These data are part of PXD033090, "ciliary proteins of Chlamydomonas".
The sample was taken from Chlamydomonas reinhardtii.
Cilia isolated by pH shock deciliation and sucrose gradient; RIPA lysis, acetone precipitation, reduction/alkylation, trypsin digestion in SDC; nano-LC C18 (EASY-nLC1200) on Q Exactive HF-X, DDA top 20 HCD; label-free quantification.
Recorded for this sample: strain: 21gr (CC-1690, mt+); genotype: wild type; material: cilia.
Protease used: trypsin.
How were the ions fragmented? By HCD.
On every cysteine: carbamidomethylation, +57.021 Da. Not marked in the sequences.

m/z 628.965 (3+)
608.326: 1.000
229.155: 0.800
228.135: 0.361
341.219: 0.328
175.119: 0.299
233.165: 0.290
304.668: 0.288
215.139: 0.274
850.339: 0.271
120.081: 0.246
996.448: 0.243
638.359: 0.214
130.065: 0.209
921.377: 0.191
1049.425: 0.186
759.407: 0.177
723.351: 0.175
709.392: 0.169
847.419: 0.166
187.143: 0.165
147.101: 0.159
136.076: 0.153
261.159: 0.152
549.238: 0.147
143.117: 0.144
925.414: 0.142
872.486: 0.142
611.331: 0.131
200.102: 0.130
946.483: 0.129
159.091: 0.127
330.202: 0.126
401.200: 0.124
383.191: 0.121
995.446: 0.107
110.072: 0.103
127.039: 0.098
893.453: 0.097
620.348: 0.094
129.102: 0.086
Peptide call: RDYNWDAAGIDPAQHR
How sure: confident
Next best: -
Modified residues: none | Molecular formula: C81H117N27O26 | Calculated mass: 1883.8663 Da | Explained intensity: 40% | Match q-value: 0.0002 | Order taken from the database: R1-N4, W5-D6, P12-H15
Peak annotations: 608.33 (y5) | 175.12 (y1) | 304.67 (y5 2+) | 850.34 (b6) | 921.38 (b7) | 1049.43 (b9) | 723.35 (y6) | 136.08 (imm. Y) | 549.24 (b4) | 200.10 (AAG internal) | 946.48 (y9-H2O) | 159.09 (imm. W) | 383.19 (GIDP internal) | 110.07 (imm. H) | 893.45 (y8)